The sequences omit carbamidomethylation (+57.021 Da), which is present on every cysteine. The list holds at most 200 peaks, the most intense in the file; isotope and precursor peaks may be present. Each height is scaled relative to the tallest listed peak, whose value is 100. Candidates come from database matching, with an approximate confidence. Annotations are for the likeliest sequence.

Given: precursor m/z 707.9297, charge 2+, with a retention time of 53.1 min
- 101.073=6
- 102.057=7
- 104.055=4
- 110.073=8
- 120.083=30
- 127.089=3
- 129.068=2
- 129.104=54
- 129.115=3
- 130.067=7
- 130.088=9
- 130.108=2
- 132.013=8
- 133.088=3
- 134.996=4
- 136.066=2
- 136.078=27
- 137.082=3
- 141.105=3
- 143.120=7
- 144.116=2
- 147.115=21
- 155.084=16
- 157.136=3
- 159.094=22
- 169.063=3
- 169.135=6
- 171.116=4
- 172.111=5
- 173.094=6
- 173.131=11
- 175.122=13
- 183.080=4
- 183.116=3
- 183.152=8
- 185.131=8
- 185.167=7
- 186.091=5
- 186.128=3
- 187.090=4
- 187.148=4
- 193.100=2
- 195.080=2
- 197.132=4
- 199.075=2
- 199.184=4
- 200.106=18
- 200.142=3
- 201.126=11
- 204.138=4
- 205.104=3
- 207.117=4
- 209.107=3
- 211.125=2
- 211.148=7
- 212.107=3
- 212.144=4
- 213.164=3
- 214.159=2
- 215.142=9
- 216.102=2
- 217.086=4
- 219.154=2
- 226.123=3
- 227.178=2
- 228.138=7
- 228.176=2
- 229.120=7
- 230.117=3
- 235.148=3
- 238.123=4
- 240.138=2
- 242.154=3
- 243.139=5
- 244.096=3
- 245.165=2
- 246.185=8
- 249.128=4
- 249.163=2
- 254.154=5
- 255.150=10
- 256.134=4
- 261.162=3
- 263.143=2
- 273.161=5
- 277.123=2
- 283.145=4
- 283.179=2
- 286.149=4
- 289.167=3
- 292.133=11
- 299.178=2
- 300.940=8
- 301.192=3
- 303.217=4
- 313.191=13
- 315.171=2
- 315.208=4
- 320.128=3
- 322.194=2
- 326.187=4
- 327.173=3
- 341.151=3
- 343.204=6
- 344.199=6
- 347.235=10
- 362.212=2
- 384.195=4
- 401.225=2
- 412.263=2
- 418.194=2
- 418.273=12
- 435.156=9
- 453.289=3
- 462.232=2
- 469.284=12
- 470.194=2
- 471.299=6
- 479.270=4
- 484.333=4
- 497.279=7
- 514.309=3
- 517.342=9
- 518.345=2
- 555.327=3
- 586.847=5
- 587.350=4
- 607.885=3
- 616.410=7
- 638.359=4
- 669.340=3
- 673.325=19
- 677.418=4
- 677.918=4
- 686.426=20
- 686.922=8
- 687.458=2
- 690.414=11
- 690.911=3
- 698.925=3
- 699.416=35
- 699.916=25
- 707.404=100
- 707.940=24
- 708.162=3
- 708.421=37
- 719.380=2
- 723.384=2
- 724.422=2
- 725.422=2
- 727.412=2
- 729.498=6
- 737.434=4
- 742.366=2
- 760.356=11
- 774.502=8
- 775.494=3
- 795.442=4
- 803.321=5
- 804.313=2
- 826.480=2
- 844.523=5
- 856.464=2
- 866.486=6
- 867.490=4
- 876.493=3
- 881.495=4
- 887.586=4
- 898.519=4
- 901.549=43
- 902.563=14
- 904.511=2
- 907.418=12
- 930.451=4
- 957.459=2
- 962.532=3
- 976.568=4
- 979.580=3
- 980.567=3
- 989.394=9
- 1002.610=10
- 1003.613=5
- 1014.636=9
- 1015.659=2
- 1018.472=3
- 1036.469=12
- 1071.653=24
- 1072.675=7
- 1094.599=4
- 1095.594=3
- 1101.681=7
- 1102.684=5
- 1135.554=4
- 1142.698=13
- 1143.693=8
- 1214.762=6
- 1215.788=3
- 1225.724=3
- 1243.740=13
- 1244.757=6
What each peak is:
  147.115 y1
  246.185 y2
  347.235 y3
  418.273 y4
  517.342 y5
  616.410 y6
  729.498 y7
  844.523 y8
  901.549 y9
  1014.636 y10
  1071.653 y11
  1142.698 y12
  1243.740 y13
  172.111 b1
  273.161 b2
  344.199 b3
  401.225 b4
  514.309 b5
  898.519 b9
  129.104 y1-H2O
  130.088 y1-NH3
  228.176 y2-H2O
  1225.724 y13-H2O
  255.150 b2-H2O
  256.134 b2-NH3
  326.187 b3-H2O
  327.173 b3-NH3
  384.195 b4-NH3
  497.279 b5-NH3
  881.495 b9-NH3
  979.580 b10-H2O
  980.567 b10-NH3
  144.116 a1
  245.165 a2
  698.925 precursor-H2O++
  699.416 precursor-NH3++
  212.107 TAG-H2O internal
  228.138 GIG internal
  230.117 TAG internal
  242.154 AGI internal
  299.178 AGIG internal
  343.204 TAGI internal
  518.345 y5 iso1
  699.916 precursor-NH3++ iso1
  1143.693 y12 iso1
Assignment: (carb)-KTAGIGDIVVATVK (strong)
Modified residues: carbamylation on the N-terminus
Calculated monoisotopic mass: 1413.8191 Da
Error: +18.2 ppm
Protein match: Large ribosomal subunit protein uL14 (rplNA, A0A1D2JVB3)
Location: 31-44
Protein's organism: Brochothrix thermosphacta

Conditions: Conditions of this sample: material: bacterial cells; medium: meat simulation medium; time: exponential growth phase. enzyme=trypsin. Instrument and fragmentation method: Q Exactive HF-X, HCD.